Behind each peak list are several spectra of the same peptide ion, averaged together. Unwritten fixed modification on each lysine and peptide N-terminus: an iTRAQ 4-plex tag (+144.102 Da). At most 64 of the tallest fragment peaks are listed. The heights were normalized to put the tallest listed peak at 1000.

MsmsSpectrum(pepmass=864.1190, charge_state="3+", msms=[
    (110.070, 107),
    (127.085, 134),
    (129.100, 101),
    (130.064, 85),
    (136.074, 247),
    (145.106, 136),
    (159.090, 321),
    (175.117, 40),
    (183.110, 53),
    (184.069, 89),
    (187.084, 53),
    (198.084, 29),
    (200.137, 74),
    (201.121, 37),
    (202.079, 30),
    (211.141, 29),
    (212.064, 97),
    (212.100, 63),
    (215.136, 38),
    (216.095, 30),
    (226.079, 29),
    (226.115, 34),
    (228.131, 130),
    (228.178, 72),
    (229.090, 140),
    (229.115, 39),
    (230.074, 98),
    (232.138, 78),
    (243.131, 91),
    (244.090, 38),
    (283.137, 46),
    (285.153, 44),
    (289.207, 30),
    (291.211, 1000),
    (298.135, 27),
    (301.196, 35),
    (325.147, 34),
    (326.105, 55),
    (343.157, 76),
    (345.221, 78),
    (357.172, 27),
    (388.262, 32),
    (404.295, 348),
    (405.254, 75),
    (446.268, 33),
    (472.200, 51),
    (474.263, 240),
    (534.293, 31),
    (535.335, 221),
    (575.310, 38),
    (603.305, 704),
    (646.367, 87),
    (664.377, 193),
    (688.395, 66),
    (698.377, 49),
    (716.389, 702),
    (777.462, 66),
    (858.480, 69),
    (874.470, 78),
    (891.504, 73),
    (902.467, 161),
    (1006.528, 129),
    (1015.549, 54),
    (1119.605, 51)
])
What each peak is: whole tag = 145.11, immonium W = 159.09, internal LN-CO = 200.14, internal ID-CO = 201.12, internal DN-CO = 202.08, internal LE-CO = 215.14, internal LN = 228.13, internal NN = 229.09, internal ID = 229.12, internal DN = 230.07, b1 = 232.14, internal LE = 243.13, y1 = 291.21, internal NID = 343.16, b2 = 345.22, internal NLE = 357.17, y2 = 404.30, internal DNLE = 472.20, b3 = 474.26, y3 = 535.34, a4 = 575.31, b4 = 603.31, y4-H2O = 646.37, y4 = 664.38, a5 = 688.40, b5-H2O = 698.38, b5 = 716.39, y5 = 777.46, y6-NH3 = 874.47, y6 = 891.50, b6 = 902.47, y7 = 1006.53, b7 = 1015.55, y8 = 1119.61
Potential peptides:
* SLEELWLNNNNIDNLEMIK (high, 99%)
Monoisotopic mass: 2589.3352 Da | Share of listed intensity explained: 76% | Residues the ladder does not order: none

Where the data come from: Source organism: Plasmodium falciparum. Fragmentation: HCD.